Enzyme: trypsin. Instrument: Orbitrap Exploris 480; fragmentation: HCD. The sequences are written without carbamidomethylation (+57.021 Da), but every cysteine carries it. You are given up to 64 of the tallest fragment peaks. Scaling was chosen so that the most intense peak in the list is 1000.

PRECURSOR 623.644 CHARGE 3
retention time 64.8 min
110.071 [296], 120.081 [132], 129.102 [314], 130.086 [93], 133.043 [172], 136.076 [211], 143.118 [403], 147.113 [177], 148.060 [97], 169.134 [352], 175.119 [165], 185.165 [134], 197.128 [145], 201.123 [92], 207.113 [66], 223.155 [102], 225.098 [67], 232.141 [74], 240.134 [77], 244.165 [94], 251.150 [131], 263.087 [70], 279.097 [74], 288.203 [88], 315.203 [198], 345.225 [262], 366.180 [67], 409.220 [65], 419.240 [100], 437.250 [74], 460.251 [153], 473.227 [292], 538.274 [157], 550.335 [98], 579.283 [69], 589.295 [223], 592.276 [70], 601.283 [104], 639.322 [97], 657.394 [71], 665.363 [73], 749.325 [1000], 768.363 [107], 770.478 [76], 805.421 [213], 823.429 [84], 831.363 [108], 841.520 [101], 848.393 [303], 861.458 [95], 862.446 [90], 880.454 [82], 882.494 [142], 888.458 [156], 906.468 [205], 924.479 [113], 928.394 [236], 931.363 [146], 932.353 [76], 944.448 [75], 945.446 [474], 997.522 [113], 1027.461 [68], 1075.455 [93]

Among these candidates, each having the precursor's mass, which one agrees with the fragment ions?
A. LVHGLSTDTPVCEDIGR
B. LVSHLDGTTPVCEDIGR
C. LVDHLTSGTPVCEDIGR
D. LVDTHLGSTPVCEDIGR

Choice B, LVSHLDGTTPVCEDIGR. Matched b and y ion counts: 11 for A, 14 for B, 11 for C and 11 for D.

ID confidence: 0.99
Ions assigned: 175.119: y1, 232.141: y2, 345.225: y3, 460.251: y4, 589.295: y5, 749.325: y6, 848.393: y7, 945.446: y8, 473.227: y8 2+, 437.250: b4, 550.335: b5, 665.363: b6, 823.429: b8, 924.479: b9, 831.363: y7-NH3, 419.240: b4-H2O, 805.421: b8-H2O, 906.468: b9-H2O, 185.165: a2, 169.134: int(PV-CO), 197.128: int(PV), 223.155: int(HL-CO), 225.098: int(SH), 251.150: int(HL), 366.180: int(HLD), 110.071: immonium H, 133.043: immonium C(cam)